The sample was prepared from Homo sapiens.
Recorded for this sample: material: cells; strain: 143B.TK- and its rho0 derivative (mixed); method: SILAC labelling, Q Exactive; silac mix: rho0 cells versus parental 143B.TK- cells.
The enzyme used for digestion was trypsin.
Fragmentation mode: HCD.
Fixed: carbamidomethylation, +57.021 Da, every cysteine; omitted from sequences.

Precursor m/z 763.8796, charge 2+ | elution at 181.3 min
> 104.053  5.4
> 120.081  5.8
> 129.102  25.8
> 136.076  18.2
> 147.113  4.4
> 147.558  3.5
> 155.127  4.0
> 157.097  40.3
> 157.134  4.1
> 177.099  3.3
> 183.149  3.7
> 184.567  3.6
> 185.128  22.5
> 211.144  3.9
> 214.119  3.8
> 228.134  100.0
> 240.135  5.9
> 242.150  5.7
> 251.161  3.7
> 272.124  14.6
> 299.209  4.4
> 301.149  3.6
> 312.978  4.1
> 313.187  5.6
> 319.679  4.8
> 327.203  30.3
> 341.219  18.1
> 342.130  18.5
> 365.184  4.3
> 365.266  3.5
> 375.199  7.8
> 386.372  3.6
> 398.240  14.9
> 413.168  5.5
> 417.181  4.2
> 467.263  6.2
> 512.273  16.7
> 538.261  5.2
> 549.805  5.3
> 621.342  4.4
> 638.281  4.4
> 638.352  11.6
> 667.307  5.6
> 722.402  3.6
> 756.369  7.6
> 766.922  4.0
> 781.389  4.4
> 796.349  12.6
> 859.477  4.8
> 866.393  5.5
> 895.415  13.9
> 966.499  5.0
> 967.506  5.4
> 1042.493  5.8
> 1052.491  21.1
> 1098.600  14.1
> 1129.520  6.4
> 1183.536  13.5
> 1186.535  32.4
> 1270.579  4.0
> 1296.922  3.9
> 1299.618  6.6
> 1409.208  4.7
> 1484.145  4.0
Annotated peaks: {"228.134": "b2", "157.097": "b1", "1186.535": "y10", "129.102": "a1", "185.128": "int(AL)", "136.076": "imm(Y)", "341.219": "b3", "398.240": "b4", "895.415": "y7", "796.349": "y6", "375.199": "y3", "1299.618": "y11", "1129.520": "y9", "467.263": "b5-H2O", "1042.493": "y8", "120.081": "imm(F)", "242.150": "int(ALG)", "667.307": "y5", "538.261": "y4", "147.113": "y1", "157.134": "int(AL-CO)"}
Putative peptide: [+43.0058]-LALGSFVEEYNNK, probability 99%
Precursor error: +2.2 ppm
Bonds covered: 11 of 12
Organism: Homo sapiens
Precursor neutral mass: 1525.745 Da
Residues the ladder does not order: none